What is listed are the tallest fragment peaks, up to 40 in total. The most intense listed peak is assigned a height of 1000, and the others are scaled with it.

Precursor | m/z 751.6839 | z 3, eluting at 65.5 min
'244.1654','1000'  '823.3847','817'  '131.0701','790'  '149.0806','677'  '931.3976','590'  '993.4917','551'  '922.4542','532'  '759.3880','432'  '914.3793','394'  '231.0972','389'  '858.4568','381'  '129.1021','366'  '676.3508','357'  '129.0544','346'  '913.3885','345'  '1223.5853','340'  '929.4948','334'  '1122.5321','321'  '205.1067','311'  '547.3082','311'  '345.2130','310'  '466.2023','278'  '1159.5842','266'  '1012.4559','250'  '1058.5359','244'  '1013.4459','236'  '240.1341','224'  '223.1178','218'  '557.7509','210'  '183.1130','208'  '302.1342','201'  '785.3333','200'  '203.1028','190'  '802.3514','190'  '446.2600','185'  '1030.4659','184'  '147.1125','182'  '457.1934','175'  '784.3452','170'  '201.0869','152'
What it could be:
1. QKTEDAEEVTEAVM[Oxidation]ETTTPK	secure, 99%
Modified residues: oxidation on M14
Formula: C92H153N23O40S
Monoisotopic mass: 2252.0366 Da
Precursor error: -3.0 ppm
Backbone bonds with an ion: 13 of 19
Protein's organism: Marchantia polymorpha
Neutral mass: 2252.030 Da
Fragment matches:
147.11 → y1 +K
244.17 → y2 +P
345.21 → y3 +T
446.26 → y4 +T
547.31 → y5 +T
676.35 → y6 +E
823.38 → y7 +M[Oxidation]
922.45 → y8 +V
993.49 → y9 +A
1122.53 → y10 +E
1223.59 → y11 +T
802.35 → b7
931.40 → b8 +E
466.20 → b8++
1030.47 → b9 +V
129.10 → y1-H2O
759.39 → y7-CH4SO
858.46 → y8-CH4SO
929.49 → y9-CH4SO
1058.54 → y10-CH4SO
1159.58 → y11-CH4SO
240.13 → b2-NH3
784.35 → b7-H2O
785.33 → b7-NH3
913.39 → b8-H2O
914.38 → b8-NH3
457.19 → b8-H2O++
1012.46 → b9-H2O
1013.45 → b9-NH3
557.75 → b10-NH3++
201.09 → int. AE
203.10 → int. TT
231.10 → int. TE
302.13 → int. TEA

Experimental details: The sample analysed here came from Marchantia polymorpha. Proteins were digested with trypsin. Instrument: Orbitrap Exploris 480, HCD.